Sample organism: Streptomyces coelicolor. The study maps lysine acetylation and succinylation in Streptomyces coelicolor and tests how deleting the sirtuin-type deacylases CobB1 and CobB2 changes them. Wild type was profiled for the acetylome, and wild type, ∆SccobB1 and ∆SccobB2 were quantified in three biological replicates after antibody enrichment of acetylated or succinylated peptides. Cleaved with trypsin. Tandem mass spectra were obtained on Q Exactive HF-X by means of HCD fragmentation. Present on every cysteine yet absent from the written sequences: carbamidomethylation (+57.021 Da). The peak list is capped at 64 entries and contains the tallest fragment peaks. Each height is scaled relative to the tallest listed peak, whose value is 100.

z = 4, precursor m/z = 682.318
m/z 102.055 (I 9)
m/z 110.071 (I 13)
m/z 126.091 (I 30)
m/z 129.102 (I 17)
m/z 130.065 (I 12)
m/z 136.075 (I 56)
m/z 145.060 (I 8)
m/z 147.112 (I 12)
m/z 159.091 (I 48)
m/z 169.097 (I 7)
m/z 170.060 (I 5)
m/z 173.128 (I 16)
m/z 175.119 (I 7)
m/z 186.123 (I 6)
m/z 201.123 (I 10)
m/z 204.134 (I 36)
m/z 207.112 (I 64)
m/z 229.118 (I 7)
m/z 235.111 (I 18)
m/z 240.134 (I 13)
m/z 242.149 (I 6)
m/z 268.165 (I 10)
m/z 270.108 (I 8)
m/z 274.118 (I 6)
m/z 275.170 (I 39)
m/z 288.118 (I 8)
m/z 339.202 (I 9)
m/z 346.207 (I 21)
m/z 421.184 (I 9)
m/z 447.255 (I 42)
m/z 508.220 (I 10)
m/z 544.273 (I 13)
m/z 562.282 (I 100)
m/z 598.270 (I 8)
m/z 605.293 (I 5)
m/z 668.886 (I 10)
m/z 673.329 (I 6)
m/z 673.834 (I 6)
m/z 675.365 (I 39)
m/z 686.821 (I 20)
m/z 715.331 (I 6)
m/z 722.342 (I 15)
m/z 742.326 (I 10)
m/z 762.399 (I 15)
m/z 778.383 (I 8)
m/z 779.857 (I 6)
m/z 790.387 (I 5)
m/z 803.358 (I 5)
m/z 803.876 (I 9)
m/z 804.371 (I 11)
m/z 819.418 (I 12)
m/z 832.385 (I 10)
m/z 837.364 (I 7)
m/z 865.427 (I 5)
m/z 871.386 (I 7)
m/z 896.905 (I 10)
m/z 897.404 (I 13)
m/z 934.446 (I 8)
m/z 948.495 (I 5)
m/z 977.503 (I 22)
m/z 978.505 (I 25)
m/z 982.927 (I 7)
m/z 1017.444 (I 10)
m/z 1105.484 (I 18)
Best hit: AYWSPHPEHPK(carb)AYGENGSLDTAAGK 85%; else something else 15%
Monoisotopic mass: 2725.2521 Da | Explained intensity: 69% | Bonds covered: 15 of 24 | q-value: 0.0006 | Protein's organism: Streptomyces coelicolor | Neutral mass: 2725.243 Da | Residues the ladder does not order: A1-W3, P5-H6, P7-H9, P10-Y13, G14-E15
Assigned peaks:
m/z 102.055 (I 9) = E immonium
m/z 110.071 (I 13) = H immonium
m/z 126.091 (I 30) = n/a
m/z 129.102 (I 17) = y1-H2O
m/z 130.065 (I 12) = n/a
m/z 136.075 (I 56) = Y immonium
m/z 145.060 (I 8) = int GS
m/z 147.112 (I 12) = y1
m/z 159.091 (I 48) = W immonium
m/z 169.097 (I 7) = n/a
m/z 170.060 (I 5) = n/a
m/z 173.128 (I 16) = int SL-CO
m/z 175.119 (I 7) = n/a
m/z 186.123 (I 6) = y2-H2O
m/z 201.123 (I 10) = int SL
m/z 204.134 (I 36) = y2
m/z 207.112 (I 64) = a2
m/z 229.118 (I 7) = int LD
m/z 235.111 (I 18) = n/a
m/z 240.134 (I 13) = n/a
m/z 242.149 (I 6) = n/a
m/z 268.165 (I 10) = n/a
m/z 270.108 (I 8) = int DTA-H2O
m/z 274.118 (I 6) = int WS
m/z 275.170 (I 39) = y3
m/z 288.118 (I 8) = int DTA
m/z 339.202 (I 9) = n/a
m/z 346.207 (I 21) = y4
m/z 421.184 (I 9) = b3
m/z 447.255 (I 42) = y5
m/z 508.220 (I 10) = b4
m/z 544.273 (I 13) = y6-H2O
m/z 562.282 (I 100) = y6
m/z 598.270 (I 8) = int PHPEH
m/z 605.293 (I 5) = n/a
m/z 668.886 (I 10) = n/a
m/z 673.329 (I 6) = n/a
m/z 673.834 (I 6) = n/a
m/z 675.365 (I 39) = y7
m/z 686.821 (I 20) = n/a
m/z 715.331 (I 6) = n/a
m/z 722.342 (I 15) = n/a
m/z 742.326 (I 10) = b6
m/z 762.399 (I 15) = y8
m/z 778.383 (I 8) = n/a
m/z 779.857 (I 6) = n/a
m/z 790.387 (I 5) = n/a
m/z 803.358 (I 5) = n/a
m/z 803.876 (I 9) = n/a
m/z 804.371 (I 11) = b13++
m/z 819.418 (I 12) = y9
m/z 832.385 (I 10) = n/a
m/z 837.364 (I 7) = n/a
m/z 865.427 (I 5) = n/a
m/z 871.386 (I 7) = n/a
m/z 896.905 (I 10) = n/a
m/z 897.404 (I 13) = b15++
m/z 934.446 (I 8) = n/a
m/z 948.495 (I 5) = n/a
m/z 977.503 (I 22) = n/a
m/z 978.505 (I 25) = n/a
m/z 982.927 (I 7) = b17++
m/z 1017.444 (I 10) = b18-H2O++
m/z 1105.484 (I 18) = b9